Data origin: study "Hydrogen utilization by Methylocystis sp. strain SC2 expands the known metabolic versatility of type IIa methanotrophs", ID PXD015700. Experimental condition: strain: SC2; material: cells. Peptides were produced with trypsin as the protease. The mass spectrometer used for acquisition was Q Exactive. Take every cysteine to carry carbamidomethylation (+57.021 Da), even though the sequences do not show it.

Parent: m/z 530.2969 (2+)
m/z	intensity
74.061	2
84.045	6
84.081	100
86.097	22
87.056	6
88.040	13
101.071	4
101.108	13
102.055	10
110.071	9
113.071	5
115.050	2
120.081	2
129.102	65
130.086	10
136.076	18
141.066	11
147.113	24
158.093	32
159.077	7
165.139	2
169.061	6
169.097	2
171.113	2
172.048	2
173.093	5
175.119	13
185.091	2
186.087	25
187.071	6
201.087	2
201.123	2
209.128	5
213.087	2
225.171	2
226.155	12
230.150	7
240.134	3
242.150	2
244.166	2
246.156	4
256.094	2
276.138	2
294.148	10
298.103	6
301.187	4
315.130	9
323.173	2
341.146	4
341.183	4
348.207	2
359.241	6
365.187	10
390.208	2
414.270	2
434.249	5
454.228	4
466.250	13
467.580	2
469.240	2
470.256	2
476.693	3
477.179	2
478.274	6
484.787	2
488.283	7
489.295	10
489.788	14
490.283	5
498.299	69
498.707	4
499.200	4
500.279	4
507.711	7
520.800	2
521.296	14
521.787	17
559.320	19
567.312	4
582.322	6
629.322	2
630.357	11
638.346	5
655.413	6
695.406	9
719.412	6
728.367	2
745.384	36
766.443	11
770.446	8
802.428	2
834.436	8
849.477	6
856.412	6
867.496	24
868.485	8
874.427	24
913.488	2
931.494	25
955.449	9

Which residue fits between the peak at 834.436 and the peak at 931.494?
The gap equals 97.058 and corresponds to proline (P), which has a residue mass of 97.053.

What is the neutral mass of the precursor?
1058.579 Da, where the mass equals 2 times (m/z − 1.00728).

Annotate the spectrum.
147.113 y1
294.148 y2
365.187 y3
478.274 y4
719.412 y7
834.436 y8
931.494 y9
466.250 y9 2+
226.155 b2
341.183 b3
469.240 b5
582.322 b6
695.406 b7
348.207 b7 2+
766.443 b8
913.488 b9
129.102 y1-H2O
130.086 y1-NH3
230.150 y2-CH4SO
276.138 y2-H2O
301.187 y3-CH4SO
414.270 y4-CH4SO
655.413 y7-CH4SO
770.446 y8-CH4SO
867.496 y9-CH4SO
434.249 y9-CH4SO 2+
209.128 b2-NH3
323.173 b3-H2O
849.477 b9-CH4SO
101.108 a1
498.299 prec-CH4SO 2+
521.296 prec-H2O 2+
521.787 prec-NH3 2+
242.150 int GAI
341.146 int PDGA
454.228 int PDGAI
567.312 int PDGAIL
84.081 imm. K-NH3
86.097 imm. L/I
88.040 imm. D

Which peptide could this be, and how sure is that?
KPDGAILAM[Oxidation]K (confidence 99%)

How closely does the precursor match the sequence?
The theoretical m/z is 530.2970, which gives an error of -0.2 ppm.

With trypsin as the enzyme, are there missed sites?
None present.

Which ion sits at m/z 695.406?
At m/z 695.406 the ion is b7, which denotes the first 7 residues (KPDGAIL), charge 1+.